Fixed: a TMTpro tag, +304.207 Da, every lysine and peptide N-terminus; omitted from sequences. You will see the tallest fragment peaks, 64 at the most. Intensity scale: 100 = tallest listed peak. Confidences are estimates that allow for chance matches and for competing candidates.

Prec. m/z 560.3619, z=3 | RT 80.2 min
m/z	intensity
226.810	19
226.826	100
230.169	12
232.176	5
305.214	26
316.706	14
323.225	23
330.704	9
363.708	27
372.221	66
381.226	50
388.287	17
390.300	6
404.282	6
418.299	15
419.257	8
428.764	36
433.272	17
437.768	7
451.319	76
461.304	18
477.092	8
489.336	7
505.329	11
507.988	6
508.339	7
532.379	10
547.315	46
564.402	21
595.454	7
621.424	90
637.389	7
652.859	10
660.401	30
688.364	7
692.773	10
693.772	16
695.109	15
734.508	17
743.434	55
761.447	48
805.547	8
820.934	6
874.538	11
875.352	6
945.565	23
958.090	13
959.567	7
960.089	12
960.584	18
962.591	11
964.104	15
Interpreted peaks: y1 at 451.319, y2 at 564.402, y3 at 621.424, y4 at 734.508, y5 at 805.547, b1 at 433.272, b2 at 547.315, b3 at 660.401, b4 at 761.447, b5 at 874.538, b6 at 945.565, b4-H2O at 743.434, cleaved tag at 305.214
Peptide candidates: {"QNITIALGLK": "99%"}
Mods: only the fixed ones
Theoretical neutral mass: 1678.0638 Da
Mass error: +0.0 ppm
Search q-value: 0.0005

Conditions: Protease: trypsin. Spectra were acquired on Orbitrap Fusion Lumos.